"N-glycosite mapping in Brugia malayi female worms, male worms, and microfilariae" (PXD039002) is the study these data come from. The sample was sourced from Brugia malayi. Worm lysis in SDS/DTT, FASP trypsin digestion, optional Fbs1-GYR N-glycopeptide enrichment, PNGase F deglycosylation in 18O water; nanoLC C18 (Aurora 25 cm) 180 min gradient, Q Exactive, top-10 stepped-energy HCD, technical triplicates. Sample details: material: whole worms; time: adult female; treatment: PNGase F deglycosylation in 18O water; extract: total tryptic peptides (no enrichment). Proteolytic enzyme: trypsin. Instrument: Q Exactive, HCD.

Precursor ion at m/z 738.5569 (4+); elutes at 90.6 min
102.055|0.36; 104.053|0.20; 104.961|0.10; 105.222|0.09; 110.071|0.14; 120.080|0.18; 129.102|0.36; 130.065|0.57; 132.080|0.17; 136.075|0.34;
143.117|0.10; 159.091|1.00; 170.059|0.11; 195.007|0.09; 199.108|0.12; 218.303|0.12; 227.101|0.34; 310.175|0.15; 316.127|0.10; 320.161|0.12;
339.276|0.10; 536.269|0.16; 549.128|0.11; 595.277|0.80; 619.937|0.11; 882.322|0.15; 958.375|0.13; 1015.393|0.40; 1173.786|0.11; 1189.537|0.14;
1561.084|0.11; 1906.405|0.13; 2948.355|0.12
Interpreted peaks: 310.175 -> y2; 536.269 -> y4; 1189.537 -> y10; 595.277 -> y10++; 1015.393 -> b8; 129.102 -> y1-H2O; 227.101 -> b4-NH3++; 316.127 -> int(EW); 102.055 -> imm. E; 104.053 -> imm. M; 136.075 -> imm. Y; 159.091 -> imm. W
Leading candidate: KPEDWDDEMDGEWEPPMVDNPEYK (toss-up, 60%)
Precursor neutral mass: 2950.198 Da